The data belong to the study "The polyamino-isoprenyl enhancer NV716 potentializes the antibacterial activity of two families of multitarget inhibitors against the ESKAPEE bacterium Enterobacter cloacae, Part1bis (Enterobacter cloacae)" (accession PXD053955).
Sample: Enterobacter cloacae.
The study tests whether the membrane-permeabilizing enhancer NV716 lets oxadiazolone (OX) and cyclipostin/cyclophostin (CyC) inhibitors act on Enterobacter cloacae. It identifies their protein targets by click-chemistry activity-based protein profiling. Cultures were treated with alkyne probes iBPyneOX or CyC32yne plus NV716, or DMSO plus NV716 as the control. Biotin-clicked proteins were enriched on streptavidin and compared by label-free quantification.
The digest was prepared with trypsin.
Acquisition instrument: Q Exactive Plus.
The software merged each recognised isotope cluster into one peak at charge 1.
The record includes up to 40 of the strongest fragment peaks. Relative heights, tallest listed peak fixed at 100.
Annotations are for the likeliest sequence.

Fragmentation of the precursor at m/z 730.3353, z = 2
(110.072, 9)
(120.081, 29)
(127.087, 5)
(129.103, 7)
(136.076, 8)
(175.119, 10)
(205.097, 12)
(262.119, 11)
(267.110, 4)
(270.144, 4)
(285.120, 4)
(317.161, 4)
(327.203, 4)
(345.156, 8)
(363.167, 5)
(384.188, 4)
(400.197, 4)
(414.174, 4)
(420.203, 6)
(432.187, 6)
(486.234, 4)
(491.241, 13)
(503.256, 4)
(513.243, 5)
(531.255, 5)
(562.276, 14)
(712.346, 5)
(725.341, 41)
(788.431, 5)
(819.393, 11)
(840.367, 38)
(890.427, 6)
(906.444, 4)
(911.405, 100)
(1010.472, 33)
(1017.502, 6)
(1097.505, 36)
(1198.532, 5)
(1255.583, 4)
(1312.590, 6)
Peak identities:
| m/z | ion |
|---|---|
| 175.119 | y1 +R |
| 420.203 | y3 +MN |
| 491.241 | y4 +A |
| 562.276 | y5 +A |
| 725.341 | y6 +Y |
| 840.367 | y7 +D |
| 911.405 | y8 +A |
| 1010.472 | y9 +V |
| 1097.505 | y10 +S |
| 1255.583 | y12 +GT |
| 1312.590 | y13 +G |
| 205.097 | b2 +FG |
| 262.119 | b3 +G |
| 363.167 | b4 +T |
| 345.156 | b4-H2O |
| 432.187 | b5-H2O |
| 531.255 | b6-H2O |
| 120.081 | F immonium |
| 136.076 | Y immonium |
Interpretation: FGGTSVADYAAMNR, very high, 99%
Mods: none; Molecular formula: C62H94N18O21S; Intensity explained: 78%; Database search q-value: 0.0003; Protein match: Aspartokinase (lysC, A0A144RNX9); Protein positions: 9-22; Organism: Enterobacter cloacae